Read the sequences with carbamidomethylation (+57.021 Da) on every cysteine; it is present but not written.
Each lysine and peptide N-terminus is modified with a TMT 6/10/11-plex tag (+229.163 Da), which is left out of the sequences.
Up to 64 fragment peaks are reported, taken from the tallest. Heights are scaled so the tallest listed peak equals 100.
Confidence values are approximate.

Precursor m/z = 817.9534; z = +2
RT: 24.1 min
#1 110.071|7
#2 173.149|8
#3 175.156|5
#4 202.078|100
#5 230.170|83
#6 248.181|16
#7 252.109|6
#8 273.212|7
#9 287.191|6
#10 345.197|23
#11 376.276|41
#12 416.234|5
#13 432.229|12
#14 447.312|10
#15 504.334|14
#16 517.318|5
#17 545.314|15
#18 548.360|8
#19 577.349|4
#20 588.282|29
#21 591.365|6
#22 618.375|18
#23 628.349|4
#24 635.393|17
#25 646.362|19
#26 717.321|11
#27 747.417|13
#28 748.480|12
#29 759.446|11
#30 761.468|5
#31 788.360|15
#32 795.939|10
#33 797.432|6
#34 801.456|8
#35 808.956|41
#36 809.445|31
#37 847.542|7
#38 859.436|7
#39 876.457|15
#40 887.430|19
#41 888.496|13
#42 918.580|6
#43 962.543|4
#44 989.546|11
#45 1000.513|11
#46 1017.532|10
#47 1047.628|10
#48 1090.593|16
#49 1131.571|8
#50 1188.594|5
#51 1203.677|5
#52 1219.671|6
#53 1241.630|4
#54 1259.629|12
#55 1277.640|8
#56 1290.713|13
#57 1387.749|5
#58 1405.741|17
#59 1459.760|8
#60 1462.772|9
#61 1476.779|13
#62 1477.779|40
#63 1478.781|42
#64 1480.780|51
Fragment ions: [(376.276, "y1"), (504.334, "y2"), (618.375, "y3"), (747.417, "y4"), (876.457, "y5"), (989.546, "y6"), (1090.593, "y7"), (1203.677, "y8"), (1290.713, "y9"), (345.197, "b1"), (432.229, "b2"), (545.314, "b3"), (646.362, "b4"), (759.446, "b5"), (888.496, "b6"), (1017.532, "b7"), (1131.571, "b8"), (1259.629, "b9"), (859.436, "y5-NH3"), (628.349, "b4-H2O"), (1241.630, "b9-H2O"), (517.318, "a3"), (808.956, "p-H2O²⁺"), (809.445, "p-NH3²⁺"), (230.170, "tag ion")]
Putative IDs:
#1 DSLTIEENQK [confident, 99%]
Calculated mass: 1633.8929 Da
Mass error: -0.4 ppm
Share of listed intensity explained: 44%
Backbone bonds with an ion: 9 of 9
Observed mass: 1633.892 Da
Order taken from the database: none

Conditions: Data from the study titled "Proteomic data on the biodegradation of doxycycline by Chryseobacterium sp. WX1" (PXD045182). The sample derives from Chryseobacterium sp. P567. Recorded for this sample: strain: WX1; material: cells; time: 24 h; medium: doxycycline degradation medium. Enzymatic digestion was performed using trypsin. Acquisition details: instrument Orbitrap Exploris 480, fragmentation HCD.